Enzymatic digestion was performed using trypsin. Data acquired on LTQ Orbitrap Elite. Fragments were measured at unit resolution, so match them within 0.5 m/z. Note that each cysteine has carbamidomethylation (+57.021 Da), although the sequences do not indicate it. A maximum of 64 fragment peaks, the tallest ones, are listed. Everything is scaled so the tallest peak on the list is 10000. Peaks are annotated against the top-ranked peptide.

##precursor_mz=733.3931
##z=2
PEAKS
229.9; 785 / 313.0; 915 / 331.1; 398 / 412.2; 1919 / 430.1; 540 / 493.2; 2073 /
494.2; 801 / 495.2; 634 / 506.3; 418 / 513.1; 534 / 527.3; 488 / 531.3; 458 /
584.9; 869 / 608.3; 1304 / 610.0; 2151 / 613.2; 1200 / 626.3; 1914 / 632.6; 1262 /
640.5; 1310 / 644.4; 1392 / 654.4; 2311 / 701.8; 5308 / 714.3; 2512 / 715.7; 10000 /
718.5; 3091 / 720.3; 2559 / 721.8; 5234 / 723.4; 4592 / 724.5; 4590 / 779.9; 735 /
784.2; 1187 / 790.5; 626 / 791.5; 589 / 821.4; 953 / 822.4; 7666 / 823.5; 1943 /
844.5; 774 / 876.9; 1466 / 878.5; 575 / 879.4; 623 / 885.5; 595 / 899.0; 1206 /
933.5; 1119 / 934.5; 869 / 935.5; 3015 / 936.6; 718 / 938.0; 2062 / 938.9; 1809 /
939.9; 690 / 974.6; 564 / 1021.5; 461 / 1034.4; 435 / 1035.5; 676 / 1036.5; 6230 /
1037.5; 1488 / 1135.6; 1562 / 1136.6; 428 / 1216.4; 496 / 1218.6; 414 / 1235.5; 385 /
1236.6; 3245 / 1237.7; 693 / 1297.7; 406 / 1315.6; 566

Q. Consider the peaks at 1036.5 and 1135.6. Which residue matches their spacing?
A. Gap: 99.1 | Match: valine (V) | Residue mass: 99.1

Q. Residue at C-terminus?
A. K = lysine.

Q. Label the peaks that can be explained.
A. 313.0 = b3-H2O+ | 331.1 = b3+ | 412.2 = b4-H2O+ | 430.1 = b4+ | 506.3 = y5+ | 513.1 = b5-H2O+ | 531.3 = b5+ | 610.0 = y12-H2O++ | 626.3 = b6-H2O+ | 644.4 = b6+ | 714.3 = b7-NH3+ | 822.4 = y8+ | 823.5 = y8+ iso1 | 935.5 = y9+ | 936.6 = y9+ iso1 | 1036.5 = y10+ | 1037.5 = y10+ iso1 | 1135.6 = y11+ | 1136.6 = y11+ iso1 | 1216.4 = b12+ | 1218.6 = y12-H2O+ | 1236.6 = y12+ | 1237.7 = y12+ iso1 | 1297.7 = b13-H2O+ | 1315.6 = b13+

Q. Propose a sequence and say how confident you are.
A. {"TQTVTISDNANAVK(+4)": "99%"}